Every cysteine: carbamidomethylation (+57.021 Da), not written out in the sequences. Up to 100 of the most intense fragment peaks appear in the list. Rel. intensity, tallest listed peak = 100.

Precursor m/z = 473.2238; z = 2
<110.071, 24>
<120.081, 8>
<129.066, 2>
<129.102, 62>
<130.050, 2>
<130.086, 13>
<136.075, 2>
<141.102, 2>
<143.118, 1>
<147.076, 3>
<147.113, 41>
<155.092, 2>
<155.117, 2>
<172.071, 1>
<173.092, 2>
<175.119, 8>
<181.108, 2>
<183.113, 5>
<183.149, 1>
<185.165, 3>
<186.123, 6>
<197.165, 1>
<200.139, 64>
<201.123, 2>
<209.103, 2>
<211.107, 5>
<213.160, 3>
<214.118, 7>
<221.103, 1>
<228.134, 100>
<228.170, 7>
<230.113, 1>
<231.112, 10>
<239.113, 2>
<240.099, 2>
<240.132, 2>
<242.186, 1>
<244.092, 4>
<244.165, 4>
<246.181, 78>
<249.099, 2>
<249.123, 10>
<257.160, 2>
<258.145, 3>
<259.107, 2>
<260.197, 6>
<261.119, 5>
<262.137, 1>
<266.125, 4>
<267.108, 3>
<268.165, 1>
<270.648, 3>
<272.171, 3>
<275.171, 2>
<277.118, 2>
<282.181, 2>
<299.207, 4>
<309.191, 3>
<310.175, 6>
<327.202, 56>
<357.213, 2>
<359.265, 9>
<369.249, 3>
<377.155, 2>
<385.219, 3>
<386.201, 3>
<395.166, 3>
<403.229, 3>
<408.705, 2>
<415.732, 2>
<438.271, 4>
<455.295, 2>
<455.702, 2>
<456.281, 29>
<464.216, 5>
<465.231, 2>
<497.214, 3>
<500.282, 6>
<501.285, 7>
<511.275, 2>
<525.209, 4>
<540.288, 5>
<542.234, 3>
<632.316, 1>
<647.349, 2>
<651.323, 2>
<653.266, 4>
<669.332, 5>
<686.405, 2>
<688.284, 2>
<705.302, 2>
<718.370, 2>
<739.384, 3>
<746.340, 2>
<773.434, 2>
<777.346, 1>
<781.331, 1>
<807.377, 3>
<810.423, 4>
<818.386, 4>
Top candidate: EFEHQQK
Posterior probability: 99%
Other candidates: n/a
Modified residues: none; Molecular formula: C41H60N12O14; Monoisotopic mass: 944.4352 Da; Mass error: -2.3 ppm; From protein: Heat shock cognate 71 kDa protein (HSPA8, P19120); Precursor neutral mass: 944.433 Da; Termini: one end was not made by the enzyme
What each peak is: [(110.07, "immonium H"), (120.08, "immonium F"), (129.10, "y1-H2O"), (130.09, "y1-NH3"), (147.11, "y1"), (249.12, "a2"), (257.16, "y2-H2O"), (258.15, "y2-NH3"), (259.11, "b2-H2O"), (262.14, "y4-NH3++"), (270.65, "y4++"), (275.17, "y2"), (277.12, "b2"), (385.22, "y3-H2O"), (386.20, "y3-NH3"), (403.23, "y3"), (408.71, "y6++"), (464.22, "precursor-H2O++"), (525.21, "b4-H2O"), (540.29, "y4"), (651.32, "y5-H2O"), (653.27, "b5-H2O"), (669.33, "y5"), (781.33, "b6-H2O")]

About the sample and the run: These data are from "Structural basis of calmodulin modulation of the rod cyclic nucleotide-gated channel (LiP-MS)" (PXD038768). Taxonomy: Bos taurus. Recorded for this sample: material: rod outer segment membranes. Protease used: trypsin. Spectra were recorded on Orbitrap Exploris 480 using HCD fragmentation.